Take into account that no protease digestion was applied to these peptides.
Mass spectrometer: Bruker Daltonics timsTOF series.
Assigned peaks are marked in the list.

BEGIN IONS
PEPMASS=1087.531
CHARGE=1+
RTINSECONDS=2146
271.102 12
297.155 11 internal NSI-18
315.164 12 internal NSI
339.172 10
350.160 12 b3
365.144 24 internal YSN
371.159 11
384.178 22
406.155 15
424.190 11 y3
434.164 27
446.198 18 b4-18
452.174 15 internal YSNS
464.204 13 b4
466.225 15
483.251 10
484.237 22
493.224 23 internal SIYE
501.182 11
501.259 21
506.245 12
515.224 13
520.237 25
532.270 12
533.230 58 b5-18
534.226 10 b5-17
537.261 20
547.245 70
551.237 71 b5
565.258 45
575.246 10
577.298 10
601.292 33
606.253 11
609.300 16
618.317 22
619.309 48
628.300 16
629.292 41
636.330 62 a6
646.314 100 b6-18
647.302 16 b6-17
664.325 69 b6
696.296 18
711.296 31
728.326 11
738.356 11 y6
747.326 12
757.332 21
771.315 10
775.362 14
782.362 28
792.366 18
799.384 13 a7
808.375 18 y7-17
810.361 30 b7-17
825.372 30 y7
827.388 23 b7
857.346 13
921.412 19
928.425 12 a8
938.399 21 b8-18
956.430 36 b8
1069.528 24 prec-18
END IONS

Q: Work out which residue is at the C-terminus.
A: Leucine or isoleucine, written L/I.

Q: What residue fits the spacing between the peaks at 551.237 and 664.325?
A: The distance between the peaks is 113.088, which fits the residue mass of leucine or isoleucine (L/I), 113.084.

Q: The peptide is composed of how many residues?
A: A total of 9 residues.

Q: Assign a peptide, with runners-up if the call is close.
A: VYSNSIYEL (0.99)